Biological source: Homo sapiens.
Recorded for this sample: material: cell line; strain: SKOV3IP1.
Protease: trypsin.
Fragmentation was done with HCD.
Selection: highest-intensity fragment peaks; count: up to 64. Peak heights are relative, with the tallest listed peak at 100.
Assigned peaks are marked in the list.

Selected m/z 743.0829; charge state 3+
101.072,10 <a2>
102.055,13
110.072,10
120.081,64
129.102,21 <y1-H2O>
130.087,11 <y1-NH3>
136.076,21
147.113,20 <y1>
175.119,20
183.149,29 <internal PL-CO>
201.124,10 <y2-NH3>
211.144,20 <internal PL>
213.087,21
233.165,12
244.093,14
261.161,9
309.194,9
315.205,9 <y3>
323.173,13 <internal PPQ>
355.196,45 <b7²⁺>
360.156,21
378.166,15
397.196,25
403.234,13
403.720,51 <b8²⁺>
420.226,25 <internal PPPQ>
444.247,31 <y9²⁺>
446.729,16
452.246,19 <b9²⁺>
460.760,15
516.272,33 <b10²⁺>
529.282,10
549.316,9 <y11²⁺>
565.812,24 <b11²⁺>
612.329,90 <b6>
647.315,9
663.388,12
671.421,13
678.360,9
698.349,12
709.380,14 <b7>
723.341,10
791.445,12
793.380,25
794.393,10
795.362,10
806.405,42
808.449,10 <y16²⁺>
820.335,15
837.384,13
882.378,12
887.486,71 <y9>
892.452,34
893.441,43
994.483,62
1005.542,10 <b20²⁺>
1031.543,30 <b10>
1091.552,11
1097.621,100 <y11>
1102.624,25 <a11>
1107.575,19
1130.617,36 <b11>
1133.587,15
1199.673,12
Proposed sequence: AGRPVMPPPQVPLPTSSISPAK
P(correct): 90%
PTMs: none; Molecular formula: C100H167N27O28S; Calculated mass: 2226.2195 Da; Share of listed intensity explained: 52%; Bond coverage: 10 of 21; Protein's organism: Homo sapiens; Residues whose order the peaks leave open: A1-M6, P12-L13, P14-S19